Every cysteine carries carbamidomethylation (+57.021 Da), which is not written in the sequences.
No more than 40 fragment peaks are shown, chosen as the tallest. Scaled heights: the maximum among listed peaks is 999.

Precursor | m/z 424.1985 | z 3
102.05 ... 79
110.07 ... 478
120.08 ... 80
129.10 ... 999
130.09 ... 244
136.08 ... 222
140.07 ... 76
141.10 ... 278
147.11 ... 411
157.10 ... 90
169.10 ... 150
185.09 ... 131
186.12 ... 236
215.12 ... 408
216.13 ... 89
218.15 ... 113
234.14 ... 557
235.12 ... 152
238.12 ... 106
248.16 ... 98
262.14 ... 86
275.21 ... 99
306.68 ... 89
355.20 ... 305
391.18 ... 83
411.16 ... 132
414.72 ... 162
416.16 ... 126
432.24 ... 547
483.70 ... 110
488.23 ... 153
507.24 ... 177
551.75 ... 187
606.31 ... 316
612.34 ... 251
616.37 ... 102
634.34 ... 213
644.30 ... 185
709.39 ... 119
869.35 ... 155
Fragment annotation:
m/z 129.10: y1-H2O
m/z 234.14: y2
m/z 110.07: immonium H
m/z 147.11: y1
m/z 141.10: a2
m/z 130.09: y1-NH3
m/z 136.08: immonium Y
m/z 551.75: y10++
m/z 644.30: y6
m/z 507.24: y5
m/z 169.10: b2
m/z 411.16: int HASD
m/z 238.12: b3-H2O
m/z 216.13: y2-H2O
m/z 391.18: y7++
Proposed peptide: APSAYHHASDSK 99%
Monoisotopic mass: 1269.5738 Da; Precursor mass error: -0.1 ppm; Intensity explained: 50%; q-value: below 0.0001; Order not shown by the fragments: A1-P2, S3-Y5, A8-D10

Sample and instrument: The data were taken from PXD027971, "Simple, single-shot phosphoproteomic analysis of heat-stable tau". Organisms in this study: Macaca mulatta and Rattus norvegicus. The study develops an antibody-free, single-shot LC-MS/MS method to profile phosphorylation across the whole heat-stable tau protein, first in young versus aged rat frontal cortex and then in rhesus macaque prefrontal cortex. Macaques of different ages, young (<18 years) and aged (>18 years), including an aged animal with known low tau phosphorylation, were analysed. Each sample was run as total lysate and after TiO2 phosphopeptide enrichment, using either DTT or TCEP reduction. The sample: material: dorsolateral prefrontal cortex; time: 25.3 years of age; age group: aged; extract: heat-stable fraction, total lysate (unenriched). Proteolysis was carried out with trypsin. The mass spectrometer used for acquisition was Q Exactive.